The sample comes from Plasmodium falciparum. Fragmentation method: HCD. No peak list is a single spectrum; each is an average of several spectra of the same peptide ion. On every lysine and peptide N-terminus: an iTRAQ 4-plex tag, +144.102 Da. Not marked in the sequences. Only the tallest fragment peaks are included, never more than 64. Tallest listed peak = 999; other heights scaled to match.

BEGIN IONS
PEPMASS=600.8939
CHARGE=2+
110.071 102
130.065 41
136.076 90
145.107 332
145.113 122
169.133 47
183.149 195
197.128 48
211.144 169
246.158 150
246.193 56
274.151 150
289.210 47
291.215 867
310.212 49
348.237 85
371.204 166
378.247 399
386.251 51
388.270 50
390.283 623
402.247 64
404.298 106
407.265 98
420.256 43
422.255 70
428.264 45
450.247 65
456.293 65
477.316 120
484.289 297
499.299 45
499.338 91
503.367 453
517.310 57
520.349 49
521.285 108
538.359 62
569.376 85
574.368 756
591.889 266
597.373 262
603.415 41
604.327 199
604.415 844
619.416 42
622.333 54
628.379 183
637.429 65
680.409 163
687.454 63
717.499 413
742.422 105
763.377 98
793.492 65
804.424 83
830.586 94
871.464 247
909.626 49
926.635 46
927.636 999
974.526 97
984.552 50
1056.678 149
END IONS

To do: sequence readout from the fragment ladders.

Precursor m/z 600.8939 at 2+ works out to 1199.773 Da neutral mass.

y series, read from the C-terminus, starting from water plus a proton (19.018):
y1 291.215: +272.197 = K(+144.10)
y2 390.283: +99.068 = V
y3 503.367: +113.084 = L/I
y4 604.415: +101.048 = T
y5 717.499: +113.084 = L/I
y6 830.586: +113.087 = L/I
y7 927.636: +97.050 = P
MH+ minus the last y ion: 273.14 = E with the terminal +144.10

In the b series, reading runs from the N-terminus and begins at a proton (1.007):
b1 274.151: +273.144 = E with the terminal +144.10
b2 371.204: +97.053 = P
b3 484.289: +113.085 = L/I
b4 597.373: +113.084 = L/I

The match is EPLLTLVK (calculated mass 1199.773 Da). Caveat: nothing in these steps tells L from I.

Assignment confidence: secure
Peaks accounted for: 291.22: y1; 390.28: y2; 503.37: y3; 604.42: y4; 717.50: y5; 830.59: y6; 927.64: y7; 274.15: b1; 371.20: b2; 484.29: b3; 597.37: b4; 909.63: y7-H2O; 680.41: b5-H2O; 793.49: b6-H2O; 246.16: a1; 456.29: a3; 569.38: a4; 591.89: precursor-H2O²⁺; 183.15: PL-CO internal; 211.14: PL internal; 538.36: PLLTL internal; 637.43: PLLTLV internal; 145.11: cleaved tag